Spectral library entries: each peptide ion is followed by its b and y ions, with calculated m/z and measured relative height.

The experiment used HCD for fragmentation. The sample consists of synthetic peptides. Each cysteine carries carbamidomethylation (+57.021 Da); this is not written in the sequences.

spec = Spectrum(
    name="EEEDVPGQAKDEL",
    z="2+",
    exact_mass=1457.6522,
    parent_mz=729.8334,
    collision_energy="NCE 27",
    peaks=[(259.092,0.080,"b2"),(388.135,0.030,"b3"),(429.222,0.060,"y8^2+"),(503.162,0.150,"b4"),(504.266,0.050,"y4"),(575.304,0.060,"y5"),(602.230,0.120,"b5"),(664.286,0.010,"b12^2+"),(760.384,0.050,"y7"),(857.436,1.000,"y8"),(956.505,0.040,"y9"),(1071.532,0.030,"y10"),(1200.574,0.040,"y11")]
)

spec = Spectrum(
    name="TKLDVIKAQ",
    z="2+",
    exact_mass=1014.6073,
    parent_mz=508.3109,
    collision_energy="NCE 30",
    peaks=[(147.076,0.120,"y1"),(218.114,0.060,"y2"),(230.150,0.950,"b2"),(343.234,0.370,"b3"),(346.208,0.390,"y3"),(435.276,0.160,"b8^2+"),(457.787,0.320,"y8^2+"),(459.293,0.250,"y4"),(557.329,0.110,"b5"),(558.361,0.130,"y5"),(670.413,0.200,"b6"),(673.388,0.510,"y6"),(786.472,1.000,"y7"),(798.508,0.060,"b7"),(869.545,0.040,"b8")]
)

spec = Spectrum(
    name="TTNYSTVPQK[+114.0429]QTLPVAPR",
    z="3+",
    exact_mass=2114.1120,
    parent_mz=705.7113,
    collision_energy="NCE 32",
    peaks=[(203.103,0.140,"b2"),(270.169,0.070,"y5^2+"),(272.172,0.130,"y2"),(317.146,0.090,"b3"),(343.209,0.120,"y3"),(442.277,0.050,"y4"),(480.209,0.080,"b4"),(539.330,1.000,"y5"),(562.333,0.030,"y9^2+"),(652.414,0.180,"y6"),(674.888,0.890,"y11^2+"),(724.423,0.050,"y12^2+"),(753.462,0.290,"y7"),(881.520,0.260,"y8"),(1123.658,0.140,"y9"),(1251.717,0.030,"y10"),(1348.770,0.390,"y11")]
)

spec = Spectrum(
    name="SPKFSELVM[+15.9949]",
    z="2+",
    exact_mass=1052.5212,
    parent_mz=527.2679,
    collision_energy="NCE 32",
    peaks=[(166.053,1.000,"y1"),(185.092,0.040,"b2"),(265.122,0.180,"y2"),(313.187,0.030,"b3"),(378.206,0.010,"y3"),(460.255,0.050,"b4"),(547.287,0.020,"b5"),(676.330,0.120,"b6"),(789.414,0.280,"b7"),(888.483,0.260,"b8")]
)

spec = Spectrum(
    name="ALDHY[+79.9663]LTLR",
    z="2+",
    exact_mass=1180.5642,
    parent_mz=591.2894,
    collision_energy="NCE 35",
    peaks=[(175.119,0.500,"y1"),(185.128,0.180,"b2"),(288.203,0.130,"y2"),(300.155,0.020,"b3"),(389.251,0.180,"y3"),(437.214,0.120,"b4"),(441.715,1.000,"y6^2+"),(499.229,0.680,"y7^2+"),(502.335,0.420,"y4"),(555.771,0.210,"y8^2+"),(680.244,0.100,"b5"),(745.364,0.880,"y5"),(793.328,0.040,"b6"),(882.423,0.440,"y6"),(997.450,0.460,"y7")]
)

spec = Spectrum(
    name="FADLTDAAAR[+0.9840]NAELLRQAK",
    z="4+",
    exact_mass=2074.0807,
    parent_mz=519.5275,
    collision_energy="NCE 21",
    peaks=[(147.113,0.060,"y1"),(219.113,0.100,"b2"),(334.140,0.110,"b3"),(424.246,0.350,"y11^3+"),(447.224,0.110,"b4"),(447.925,0.160,"y12^3+"),(471.604,0.270,"y13^3+"),(521.804,0.760,"y9^2+"),(600.346,0.760,"y10^2+"),(635.865,1.000,"y11^2+"),(663.298,0.340,"b6"),(671.383,0.540,"y12^2+"),(706.902,0.100,"y13^2+"),(734.336,0.570,"b7"),(764.416,0.120,"y14^2+"),(805.373,0.100,"b8"),(814.939,0.310,"y15^2+")]
)

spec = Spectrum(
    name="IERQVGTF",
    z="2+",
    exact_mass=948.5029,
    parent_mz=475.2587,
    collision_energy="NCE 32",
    peaks=[(166.086,1.000,"y1"),(243.134,0.040,"b2"),(267.134,0.190,"y2"),(392.719,0.070,"b7^2+"),(399.235,0.140,"b3"),(527.294,0.200,"b4"),(626.362,0.260,"b5"),(683.383,0.470,"b6"),(707.383,0.350,"y6"),(784.431,0.410,"b7"),(836.426,0.280,"y7")]
)

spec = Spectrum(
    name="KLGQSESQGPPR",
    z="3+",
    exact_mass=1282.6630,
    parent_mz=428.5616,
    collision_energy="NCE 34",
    peaks=[(175.119,0.170,"y1"),(185.116,0.070,"y3^2+"),(213.627,0.020,"y4^2+"),(242.186,0.030,"b2"),(272.172,0.220,"y2"),(299.208,0.020,"b3"),(365.690,0.010,"b7^2+"),(369.224,0.300,"y3"),(426.246,1.000,"y4"),(514.298,0.100,"b5"),(554.305,0.150,"y5"),(641.337,0.180,"y6"),(643.341,0.120,"b6"),(730.373,0.060,"b7"),(858.432,0.010,"b8")]
)

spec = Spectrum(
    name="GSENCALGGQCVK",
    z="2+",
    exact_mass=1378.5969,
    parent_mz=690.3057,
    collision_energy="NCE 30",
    peaks=[(145.061,0.040,"b2"),(147.113,0.090,"y1"),(246.181,0.040,"y2"),(274.103,0.030,"b3"),(388.146,0.080,"b4"),(406.212,0.110,"y3"),(496.736,0.020,"y9^2+"),(534.270,0.030,"y4"),(548.177,0.070,"b5"),(553.758,0.020,"y10^2+"),(591.292,0.160,"y5"),(619.214,0.040,"b6"),(648.313,1.000,"y6"),(732.298,0.040,"b7"),(761.397,0.510,"y7"),(832.435,0.390,"y8"),(992.465,0.200,"y9"),(1106.508,0.100,"y10")]
)

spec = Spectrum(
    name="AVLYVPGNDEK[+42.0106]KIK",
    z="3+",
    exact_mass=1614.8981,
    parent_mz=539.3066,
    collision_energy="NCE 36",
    peaks=[(147.113,0.070,"y1"),(171.113,0.230,"b2"),(260.197,0.040,"y2"),(284.197,0.060,"b3"),(388.292,0.030,"y3"),(447.260,0.010,"b4"),(458.759,0.020,"y7^2+"),(487.269,0.060,"y8^2+"),(535.796,1.000,"y9^2+"),(558.397,0.060,"y4"),(585.330,0.090,"y10^2+"),(687.440,0.060,"y5"),(802.467,0.040,"y6"),(916.510,0.050,"y7"),(973.531,0.140,"y8"),(1070.584,0.380,"y9"),(1169.652,0.020,"y10")]
)